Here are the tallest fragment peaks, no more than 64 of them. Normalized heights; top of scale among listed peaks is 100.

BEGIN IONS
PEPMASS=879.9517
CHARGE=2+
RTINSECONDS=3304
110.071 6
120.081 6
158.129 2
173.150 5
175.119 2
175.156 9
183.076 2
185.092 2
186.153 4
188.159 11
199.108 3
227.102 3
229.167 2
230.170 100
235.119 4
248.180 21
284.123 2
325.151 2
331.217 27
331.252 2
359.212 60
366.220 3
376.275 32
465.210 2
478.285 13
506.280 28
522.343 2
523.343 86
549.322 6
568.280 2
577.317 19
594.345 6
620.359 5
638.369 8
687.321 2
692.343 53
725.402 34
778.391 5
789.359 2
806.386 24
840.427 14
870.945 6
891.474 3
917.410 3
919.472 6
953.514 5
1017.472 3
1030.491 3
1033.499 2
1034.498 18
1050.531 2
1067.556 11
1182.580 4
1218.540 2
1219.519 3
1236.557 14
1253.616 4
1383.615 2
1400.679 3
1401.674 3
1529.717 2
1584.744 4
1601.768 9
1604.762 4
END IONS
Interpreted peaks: y1 +K[+229.1629] at 376.275, y2 +F at 523.343, y3 +D at 638.369, y4 +S at 725.402, y5 +D at 840.427, y6 +L at 953.514, y7 +N at 1067.556, y8 +D at 1182.580, y9 +A at 1253.616, y10 +F at 1400.679, b1 +[+229.1629]-E at 359.212, b2 +F at 506.280, b3 +A at 577.317, b4 +D at 692.343, b5 +N at 806.386, b6 +L at 919.472, b7 +D at 1034.498, b9 +SD at 1236.557, b10 +F at 1383.615, y3-H2O at 620.359, y7-NH3 at 1050.531, b5-NH3 at 789.359, b7-NH3 at 1017.472, b9-H2O at 1218.540, b9-NH3 at 1219.519, a1 at 331.217, a2 at 478.285, a3 at 549.322, a5 at 778.391, a6 at 891.474, precursor-H2O²⁺ at 870.945, Imm-F at 120.081, cleaved tag at 230.170, y10+i at 1401.674
Shortlist:
  [+229.1629]-EFADNLDSDFK[+229.1629]: confident, 99%
Mods: a TMT 6/10/11-plex tag on the N-terminus and a TMT 6/10/11-plex tag on K11; Elemental formula: C73[13C]8H121N15[15N]2O26; Monoisotopic mass: 1757.8878 Da; Precursor mass error: +0.6 ppm; Intensity explained: 83%; Bond coverage: 10 of 10; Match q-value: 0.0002; Precursor neutral mass: 1757.889 Da

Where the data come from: Protein cleavage by trypsin.